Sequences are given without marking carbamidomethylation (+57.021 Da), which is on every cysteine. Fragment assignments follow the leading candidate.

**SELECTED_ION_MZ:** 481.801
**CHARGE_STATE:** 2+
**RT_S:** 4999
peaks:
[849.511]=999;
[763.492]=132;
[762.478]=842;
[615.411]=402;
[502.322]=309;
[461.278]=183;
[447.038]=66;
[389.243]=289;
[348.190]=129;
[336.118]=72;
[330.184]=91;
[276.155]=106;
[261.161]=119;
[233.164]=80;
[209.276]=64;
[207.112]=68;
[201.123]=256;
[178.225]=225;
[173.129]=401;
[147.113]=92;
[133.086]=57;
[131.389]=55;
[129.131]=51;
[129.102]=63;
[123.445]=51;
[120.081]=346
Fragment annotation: 120.081 immonium F, 129.102 y1-H2O, 147.113 y1, 173.129 a2, 201.123 b2, 233.164 int(FL-CO), 261.161 int(FL), 276.155 y2, 330.184 b3-H2O, 348.190 b3, 389.243 y3, 461.278 b4, 502.322 y4, 615.411 y5, 762.478 y6, 849.511 y7
Peptide: LSFLLLEK (confidence 0.99)
Calculated monoisotopic mass: 961.5848 Da
Share of listed intensity explained: 85%
Backbone bonds with an ion: 7 of 7
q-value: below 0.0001
Order taken from the database: none

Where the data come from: Digestion protease: trypsin. Which instrument and fragmentation? Orbitrap Fusion Lumos and HCD.